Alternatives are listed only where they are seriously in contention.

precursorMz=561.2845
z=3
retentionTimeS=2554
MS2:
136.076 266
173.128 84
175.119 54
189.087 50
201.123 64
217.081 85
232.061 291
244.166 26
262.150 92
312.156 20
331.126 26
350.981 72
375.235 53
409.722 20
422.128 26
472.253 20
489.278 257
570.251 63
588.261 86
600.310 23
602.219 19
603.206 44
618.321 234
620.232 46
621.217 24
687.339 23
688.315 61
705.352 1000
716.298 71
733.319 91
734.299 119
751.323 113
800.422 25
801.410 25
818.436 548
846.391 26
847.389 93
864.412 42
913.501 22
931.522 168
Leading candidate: ISEGNSYLLSENLSR [99%]
Chemical formula: C71H116N20O27
Intensity explained: 85%
Backbone bonds with an ion: 10 of 14
Neutral mass: 1680.832 Da
Order not fixed by the main ion series: I1-S2, E3-S6
Fragment annotation: immonium Y 136.076; a2 173.128; y1 175.119; SE-CO internal 189.087; b2 201.123; SE internal 217.081; y2 262.150; b3-H2O 312.156; SEN internal 331.126; y3 375.235; y7 2+ 409.722; y4-NH3 472.253; y4 489.278; b6-H2O 570.251; b6 588.261; y5-H2O 600.310; y5 618.321; y6-H2O 687.339; y6 705.352; b7-H2O 733.319; b7-NH3 734.299; b7 751.323; y7-H2O 800.422; y7-NH3 801.410; y7 818.436; b8-H2O 846.391; b8-NH3 847.389; b8 864.412; y8-H2O 913.501; y8 931.522

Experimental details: Species of origin: Homo sapiens. Digestion of the proteins employed trypsin. The experiment used HCD for fragmentation.